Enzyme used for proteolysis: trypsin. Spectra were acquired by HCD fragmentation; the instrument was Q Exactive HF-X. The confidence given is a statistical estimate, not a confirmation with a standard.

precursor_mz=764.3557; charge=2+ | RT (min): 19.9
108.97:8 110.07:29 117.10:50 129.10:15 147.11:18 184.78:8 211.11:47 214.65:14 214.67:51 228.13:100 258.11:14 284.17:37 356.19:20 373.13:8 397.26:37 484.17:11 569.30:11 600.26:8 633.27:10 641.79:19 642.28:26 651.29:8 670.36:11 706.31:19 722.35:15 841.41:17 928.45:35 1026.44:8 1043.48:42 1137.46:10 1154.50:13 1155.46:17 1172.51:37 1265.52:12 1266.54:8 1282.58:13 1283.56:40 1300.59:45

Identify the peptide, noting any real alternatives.
VQQEDSGNTGDIHK (0.99)

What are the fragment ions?
228.13 → b2+
211.11 → b2-NH3+
1300.59 → y12+
1043.48 → y10+
1283.56 → y12-NH3+
284.17 → y2+
1172.51 → y11+
397.26 → y3+
928.45 → y9+
110.07 → H immonium
642.28 → y12-NH3++
356.19 → b3+
706.31 → y13-NH3++
641.79 → y12-H2O++
147.11 → y1+
841.41 → y8+
129.10 → y1-H2O+
258.11 → int(QE)
1154.50 → y11-H2O+
1282.58 → y12-H2O+
569.30 → y5+
670.36 → y6+
1026.44 → y10-NH3+
373.13 → int(QED)
600.26 → b5+

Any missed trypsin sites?
Zero missed sites.